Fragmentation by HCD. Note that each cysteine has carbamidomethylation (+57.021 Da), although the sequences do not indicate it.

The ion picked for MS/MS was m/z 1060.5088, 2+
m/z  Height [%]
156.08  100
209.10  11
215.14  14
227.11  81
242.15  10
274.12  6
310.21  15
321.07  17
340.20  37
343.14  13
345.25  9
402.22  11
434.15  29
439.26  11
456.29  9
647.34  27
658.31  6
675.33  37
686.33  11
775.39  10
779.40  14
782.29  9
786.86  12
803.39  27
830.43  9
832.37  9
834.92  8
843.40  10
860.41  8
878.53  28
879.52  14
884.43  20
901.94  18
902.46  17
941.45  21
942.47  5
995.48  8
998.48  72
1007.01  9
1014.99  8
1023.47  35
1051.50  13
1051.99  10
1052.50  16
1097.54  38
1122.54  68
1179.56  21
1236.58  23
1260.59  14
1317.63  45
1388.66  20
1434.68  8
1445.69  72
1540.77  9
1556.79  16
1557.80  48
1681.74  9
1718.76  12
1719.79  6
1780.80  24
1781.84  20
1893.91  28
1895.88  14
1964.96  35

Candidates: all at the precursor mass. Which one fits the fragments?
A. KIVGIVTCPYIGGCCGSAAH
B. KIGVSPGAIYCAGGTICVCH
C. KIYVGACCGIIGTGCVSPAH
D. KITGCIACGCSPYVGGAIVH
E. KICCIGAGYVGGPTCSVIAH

E, which is KICCIGAGYVGGPTCSVIAH. Tally of matched b and y ions: 4 for A, 2 for B, 6 for C, 4 for D and 26 for E.

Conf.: 99%
Peak labels:
156.08 → y1
209.10 → y2-H2O
227.11 → y2
242.15 → int(IGA)
274.12 → int(IC)
321.07 → int(CC)
340.20 → y3
402.22 → b3
434.15 → int(ICC)
439.26 → y4
647.34 → a5
658.31 → b5-NH3
675.33 → b5
686.33 → y6
775.39 → a7
803.39 → b7
832.37 → b16-H2O++
860.41 → b8
884.43 → y8
941.45 → y9
995.48 → a9
998.48 → y10
1023.47 → b9
1051.50 → parent-H2O++
1051.99 → parent-NH3++
1097.54 → y11
1122.54 → b10
1179.56 → b11
1236.58 → b12
1260.59 → y12
1317.63 → y13
1388.66 → y14
1434.68 → b14
1445.69 → y15
1540.77 → y16-H2O
1681.74 → b16
1780.80 → b17
1893.91 → b18
1964.96 → b19